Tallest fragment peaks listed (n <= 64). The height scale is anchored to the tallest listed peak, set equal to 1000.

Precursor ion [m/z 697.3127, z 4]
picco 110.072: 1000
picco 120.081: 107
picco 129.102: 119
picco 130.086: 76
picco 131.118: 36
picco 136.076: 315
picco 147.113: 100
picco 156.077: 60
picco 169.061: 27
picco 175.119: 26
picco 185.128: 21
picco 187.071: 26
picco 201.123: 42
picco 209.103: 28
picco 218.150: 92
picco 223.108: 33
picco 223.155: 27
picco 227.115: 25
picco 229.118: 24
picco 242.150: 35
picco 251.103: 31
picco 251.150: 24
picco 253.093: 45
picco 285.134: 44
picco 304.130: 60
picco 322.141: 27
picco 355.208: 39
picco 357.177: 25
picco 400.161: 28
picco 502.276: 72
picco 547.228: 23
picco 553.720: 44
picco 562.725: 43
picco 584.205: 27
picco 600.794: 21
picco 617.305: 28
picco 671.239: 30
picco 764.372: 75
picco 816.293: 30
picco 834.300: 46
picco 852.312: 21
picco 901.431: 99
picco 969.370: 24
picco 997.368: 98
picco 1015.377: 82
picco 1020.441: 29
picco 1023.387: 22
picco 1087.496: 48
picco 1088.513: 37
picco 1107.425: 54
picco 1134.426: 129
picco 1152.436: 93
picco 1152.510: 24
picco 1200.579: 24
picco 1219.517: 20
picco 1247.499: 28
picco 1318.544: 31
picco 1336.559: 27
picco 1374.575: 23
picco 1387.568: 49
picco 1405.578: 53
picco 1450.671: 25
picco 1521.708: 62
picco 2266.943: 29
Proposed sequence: EGYDHSYYHIASYIGEHFDFHAK (high)
Modifications: none; Calculated mass: 2785.2197 Da; Mass error: +0.7 ppm; Backbone bonds with an ion: 15 of 22; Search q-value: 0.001; Precursor neutral mass: 2785.222 Da
Annotation: 110.072 imm H | 120.081 imm F | 129.102 y1-H2O | 130.086 y1-NH3 | 136.076 imm Y | 147.113 y1 | 169.061 b2-H2O | 185.128 internal-IA | 187.071 b2 | 201.123 y2-NH3 | 209.103 internal-HA | 218.150 y2 | 223.108 internal-SY-CO | 223.155 internal-HI-CO | 251.103 internal-SY | 251.150 internal-HI | 253.093 internal-DH | 285.134 internal-HF | 322.141 a3 | 355.208 y3 | 400.161 internal-HFD | 502.276 y4 | 547.228 internal-HFDF | 584.205 b5-H2O | 600.794 y10++ | 617.305 y5 | 671.239 b6-H2O | 764.372 y6 | 834.300 b7-H2O | 852.312 b7 | 901.431 y7 | 997.368 b8-H2O | 1015.377 b8 | 1087.496 y9 | 1134.426 b9-H2O | 1152.436 b9 | 1200.579 y10 | 1318.544 b11-H2O | 1336.559 b11 | 1405.578 b12-H2O | 1450.671 y12 | 1521.708 y13 | 2266.943 b19-H2O

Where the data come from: Organisms in this study: Spodoptera frugiperda and Trichoplusia ni. The sample: strain: Sf21; material: cells; extract: tryptic peptides, high pH reversed-phase prefractionated; method: MaxQuant Andromeda peak list, HCD FTMS. Enzymatic digestion was performed using trypsin. Charge deconvolution was applied to those fragments whose charge was readable.